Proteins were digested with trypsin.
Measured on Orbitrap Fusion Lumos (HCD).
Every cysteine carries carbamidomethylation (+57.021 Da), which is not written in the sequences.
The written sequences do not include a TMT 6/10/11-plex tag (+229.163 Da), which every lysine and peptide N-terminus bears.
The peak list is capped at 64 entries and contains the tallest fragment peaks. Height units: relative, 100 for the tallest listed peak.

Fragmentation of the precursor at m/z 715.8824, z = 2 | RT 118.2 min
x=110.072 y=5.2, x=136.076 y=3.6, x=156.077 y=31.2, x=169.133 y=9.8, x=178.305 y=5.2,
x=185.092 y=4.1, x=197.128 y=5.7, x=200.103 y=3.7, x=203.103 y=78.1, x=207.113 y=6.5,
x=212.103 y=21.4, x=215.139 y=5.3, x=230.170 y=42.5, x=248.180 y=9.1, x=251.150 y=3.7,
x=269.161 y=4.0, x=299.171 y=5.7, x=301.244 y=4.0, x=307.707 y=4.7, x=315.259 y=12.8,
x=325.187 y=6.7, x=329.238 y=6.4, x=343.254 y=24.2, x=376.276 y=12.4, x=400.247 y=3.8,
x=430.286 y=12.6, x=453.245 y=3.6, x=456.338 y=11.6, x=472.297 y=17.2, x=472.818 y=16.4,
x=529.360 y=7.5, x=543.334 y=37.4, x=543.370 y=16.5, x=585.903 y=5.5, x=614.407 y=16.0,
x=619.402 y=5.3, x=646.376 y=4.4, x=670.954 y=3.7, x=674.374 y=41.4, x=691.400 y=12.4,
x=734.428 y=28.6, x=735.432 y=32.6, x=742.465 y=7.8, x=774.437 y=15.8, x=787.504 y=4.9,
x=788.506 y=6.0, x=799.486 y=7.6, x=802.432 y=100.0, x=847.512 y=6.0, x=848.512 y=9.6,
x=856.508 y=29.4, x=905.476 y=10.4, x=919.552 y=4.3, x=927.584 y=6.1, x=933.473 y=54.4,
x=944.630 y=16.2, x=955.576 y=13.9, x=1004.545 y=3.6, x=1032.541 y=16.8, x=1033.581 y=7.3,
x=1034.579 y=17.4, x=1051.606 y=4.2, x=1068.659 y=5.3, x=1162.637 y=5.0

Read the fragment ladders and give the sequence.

Precursor: m/z 715.8824; charge: 2+; neutral mass: 1429.750 Da.

b-ion ladder, read starting at the N-terminus, from a single proton (1.007):
b1 343.254: +342.247 = L/I with the terminal +229.16
b2 472.297: +129.043 = E
b3 543.334: +71.037 = A
b4 674.374: +131.040 = M
b5 802.432: +128.058 = Q
b6 933.473: +131.041 = M
b7 1032.541: +99.068 = V
From: last b ion; to: whole peptide (MH+ - H2O); difference: 380.21 = a stretch of undetermined residues

Partial sequence: LEAMQMV[380.21 Da]. L is written for L/I.

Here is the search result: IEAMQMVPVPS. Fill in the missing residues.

380.21: PVPS, 380.206 by calculation
Calculated mass 1429.751 Da; observed 1429.750 Da.

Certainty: 99%
Peak labels:
| m/z | ion |
|---|---|
| 203.103 | y2 +PS |
| 343.254 | b1 +I |
| 472.297 | b2 +E |
| 543.334 | b3 +A |
| 674.374 | b4 +M |
| 802.432 | b5 +Q |
| 933.473 | b6 +M |
| 1032.541 | b7 +V |
| 185.092 | y2-H2O |
| 315.259 | a1 |
| 646.376 | a4 |
| 774.437 | a5 |
| 905.476 | a6 |
| 1004.545 | a7 |
| 169.133 | internal VP-CO |
| 197.128 | internal VP |
| 230.170 | whole tag |